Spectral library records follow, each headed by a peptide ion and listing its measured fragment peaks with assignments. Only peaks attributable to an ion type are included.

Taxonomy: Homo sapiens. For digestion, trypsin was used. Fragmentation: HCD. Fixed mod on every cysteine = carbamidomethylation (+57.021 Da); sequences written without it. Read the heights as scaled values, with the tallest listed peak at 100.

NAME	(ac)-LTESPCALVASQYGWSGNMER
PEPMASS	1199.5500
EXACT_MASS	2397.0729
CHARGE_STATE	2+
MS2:
175.119 [45.47] y1
329.128 [40.30] internal PCA
345.158 [11.28] internal CAL
442.211 [12.69] internal PCAL
473.219 [13.79] b4
606.268 [13.38] y5
693.305 [14.01] y6
730.318 [9.71] b6
783.331 [9.40] b7-18
801.351 [30.85] b7
879.370 [7.93] y7
896.406 [17.13] b8-18
914.414 [25.62] b8
936.392 [41.78] y8
1099.465 [31.64] y9
1227.525 [15.84] y10
1314.563 [64.01] y11
1385.589 [100.00] y12
1484.671 [65.82] y13
1597.730 [32.22] y14
1668.786 [10.63] y15
1669.799 [15.14] y15 M+1
1925.863 [33.60] y17
ID confidence: 0.99

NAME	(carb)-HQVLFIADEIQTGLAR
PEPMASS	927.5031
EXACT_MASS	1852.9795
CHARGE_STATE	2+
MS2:
120.081 [5.37] Imm-F
153.077 [27.61] a1
175.119 [18.36] y1
181.072 [36.74] b1
200.139 [6.86] internal QV-28
228.134 [9.00] internal QV
229.129 [2.35] y2-17
233.164 [2.75] internal LF-28
246.156 [4.61] y2
261.159 [3.09] internal LF
281.135 [6.07] a2
291.120 [2.12] b2-18
292.104 [29.69] b2-17
309.130 [100.00] b2
316.113 [2.16] internal ADE
341.218 [6.67] internal QVL
380.203 [6.34] a3
391.172 [57.47] b3-17
408.198 [66.31] b3
416.261 [7.38] y4
429.196 [3.42] internal IADE
488.285 [3.46] internal QVLF
493.287 [3.61] a4
499.298 [10.76] y5-18
500.283 [2.55] y5-17
504.255 [31.76] b4-17
517.309 [8.70] y5
521.282 [33.98] b4
628.339 [4.25] y6-17
640.356 [1.91] a5
645.367 [10.31] y6
651.324 [8.25] b5-17
668.351 [11.69] b5
758.451 [16.41] y7
781.436 [2.29] b6
869.483 [5.34] y8-18
887.493 [44.17] y8
985.499 [2.21] y9-17
1002.520 [29.15] y9
1055.547 [4.06] y10-18
1073.557 [79.79] y10
1168.636 [2.73] y11-18
1169.624 [2.42] y11-17
1186.641 [58.40] y11
1315.697 [3.79] y12-18
1333.709 [79.49] y12
1428.782 [3.38] y13-18
1446.793 [66.41] y13
1545.861 [35.89] y14
1655.904 [2.45] y15-18
1656.900 [5.61] y15-17
1673.920 [12.38] y15
1674.922 [14.66] y15 M+1
ID confidence: 0.99

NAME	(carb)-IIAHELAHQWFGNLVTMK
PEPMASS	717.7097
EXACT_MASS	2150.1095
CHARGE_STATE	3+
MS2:
120.080 [37.28] Imm-F
129.102 [100.00] a1
130.086 [30.83] y1-17
147.113 [51.95] y1
157.097 [69.14] b1
159.092 [39.50] Imm-W
201.123 [15.81] internal VT
209.103 [26.90] internal AH
213.160 [14.07] internal LV
228.134 [15.65] internal NL
267.108 [19.73] internal HE
270.181 [64.31] b2
278.152 [41.63] y2
285.156 [11.39] internal GNL
338.146 [16.41] internal AHE
341.217 [21.04] b3
344.198 [11.14] y6-18^2
379.200 [64.36] y3
432.226 [12.82] internal FGNL
451.229 [39.89] internal IAHE
528.782 [38.50] b9^2
603.311 [9.81] y10-18^2
607.319 [26.29] b5
720.403 [30.81] b6
723.870 [10.67] b12^2
762.417 [41.53] y7
780.888 [32.15] b13^2
791.441 [35.91] b7
828.924 [10.17] b14-17^2
837.435 [10.60] b14^2
909.487 [42.04] y8
928.506 [11.89] b8
1056.560 [9.71] b9
1095.561 [33.57] y9
ID confidence: 0.99

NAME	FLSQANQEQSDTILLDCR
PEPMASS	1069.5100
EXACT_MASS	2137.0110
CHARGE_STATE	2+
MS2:
120.081 [11.40] Imm-F
175.119 [7.30] y1
216.097 [20.07] internal SQ
233.165 [32.71] a2
261.160 [29.22] b2
287.133 [7.95] internal SQA
318.124 [5.33] y2-17
335.149 [100.00] y2
348.189 [5.86] b3
450.177 [60.30] y3
458.238 [6.65] b4-18
476.253 [4.96] b4
547.287 [5.90] b5
563.260 [65.53] y4
643.317 [6.05] b6-18
676.344 [85.21] y5
772.362 [5.86] b7-17
789.419 [23.77] y6
890.477 [32.84] y7
1005.511 [9.94] y8
1092.543 [56.30] y9
1203.569 [20.21] y10-17
1220.599 [59.47] y10
1332.631 [8.18] y11-17
1349.643 [49.95] y11
1477.705 [24.71] y12
1591.719 [42.33] y13
1662.775 [28.17] y14
ID confidence: 0.99